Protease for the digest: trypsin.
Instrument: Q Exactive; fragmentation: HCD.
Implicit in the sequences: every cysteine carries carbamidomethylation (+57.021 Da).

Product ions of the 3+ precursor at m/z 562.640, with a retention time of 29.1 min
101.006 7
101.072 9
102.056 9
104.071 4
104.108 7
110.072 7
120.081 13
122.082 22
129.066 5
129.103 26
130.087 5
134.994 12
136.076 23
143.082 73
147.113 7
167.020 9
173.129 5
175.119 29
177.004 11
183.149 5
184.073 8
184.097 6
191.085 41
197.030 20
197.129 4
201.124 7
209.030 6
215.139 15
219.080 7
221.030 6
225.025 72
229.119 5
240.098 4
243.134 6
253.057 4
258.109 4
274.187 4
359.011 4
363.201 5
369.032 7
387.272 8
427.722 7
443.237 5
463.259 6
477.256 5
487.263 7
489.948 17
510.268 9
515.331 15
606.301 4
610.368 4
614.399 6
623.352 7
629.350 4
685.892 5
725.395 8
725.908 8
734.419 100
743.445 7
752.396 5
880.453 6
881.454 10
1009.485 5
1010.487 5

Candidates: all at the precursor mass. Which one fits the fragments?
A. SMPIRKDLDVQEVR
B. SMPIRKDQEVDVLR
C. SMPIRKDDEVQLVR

C

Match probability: 99%
Explained peaks: [(175.119, "y1"), (274.187, "y2"), (387.272, "y3"), (515.331, "y4"), (614.399, "y5"), (743.445, "y6"), (629.350, "y10^2+"), (685.892, "y11^2+"), (734.419, "y12^2+"), (489.948, "y12^3+"), (219.080, "b2"), (725.908, "y12-NH3^2+"), (191.085, "a2"), (610.368, "int PIRKD"), (725.395, "int PIRKDD"), (101.072, "immonium Q"), (102.056, "immonium E")]